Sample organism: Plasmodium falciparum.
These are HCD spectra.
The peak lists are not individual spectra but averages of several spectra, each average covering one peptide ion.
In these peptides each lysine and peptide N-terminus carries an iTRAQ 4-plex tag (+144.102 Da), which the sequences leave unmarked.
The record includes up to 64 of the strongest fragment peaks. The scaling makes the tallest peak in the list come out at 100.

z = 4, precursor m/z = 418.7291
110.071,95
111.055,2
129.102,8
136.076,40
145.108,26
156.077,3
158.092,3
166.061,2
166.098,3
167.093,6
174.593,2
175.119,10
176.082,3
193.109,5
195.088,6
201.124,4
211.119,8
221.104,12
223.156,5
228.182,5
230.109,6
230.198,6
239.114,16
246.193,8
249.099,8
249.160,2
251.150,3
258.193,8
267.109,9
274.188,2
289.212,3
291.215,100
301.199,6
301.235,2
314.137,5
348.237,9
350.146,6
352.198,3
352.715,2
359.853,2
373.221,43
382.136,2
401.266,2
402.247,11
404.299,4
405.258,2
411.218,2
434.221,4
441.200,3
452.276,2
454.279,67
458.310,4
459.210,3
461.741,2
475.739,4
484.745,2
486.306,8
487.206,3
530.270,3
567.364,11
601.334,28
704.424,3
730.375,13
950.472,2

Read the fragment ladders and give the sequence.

The precursor appears at m/z 418.7291 with charge 4+; its neutral mass is 1670.887 Da.

For the y series, read from the C-terminus and start from water plus a proton (19.018):
y1 291.215: +272.197 = K(+144.10)
y2 454.279: +163.064 = Y
y3 567.364: +113.085 = L/I
y4 704.424: +137.060 = H
Whole peptide (MH+) minus the last y ion: 967.47 = an unread stretch

Series: b; read from: N-terminus; start: a proton (1.007):
b1 258.193: +257.186 = L/I with the terminal +144.10
b2 373.221: +115.028 = D
b3 486.306: +113.085 = L/I
b4 601.334: +115.028 = D
b5 730.375: +129.041 = E

The complement of y 704.424 lies 238.10 from b 730.375: a gap (could be H + T, in either order)

Partial sequence: LDLDE[gap 238.10]HLYK. Leu and Ile weigh the same, so both are written L.

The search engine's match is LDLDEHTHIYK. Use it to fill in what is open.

HT weighs 238.107, for the gap of 238.10.
Its calculated mass is 1670.887 Da, and the precursor gives 1670.887.

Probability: 0.99
Peak identities:
imm. H 110.071
imm. Y 136.076
tag ion 145.108
int. HT-CO 211.119
int. HT-H2O 221.104
int. HI-CO 223.156
a1 230.198
int. HT 239.114
int. EH-H2O 249.099
int. HI 251.150
b1 258.193
int. EH 267.109
y1-NH3 274.188
y1 291.215
int. THI 352.198
y4++ 352.715
b2 373.221
int. DEH 382.136
b6++ 434.221
y2 454.279
a3 458.310
b7-H2O++ 475.739
b7++ 484.745
b3 486.306
y3 567.364
b4 601.334
y4 704.424
b5 730.375
b7-H2O 950.472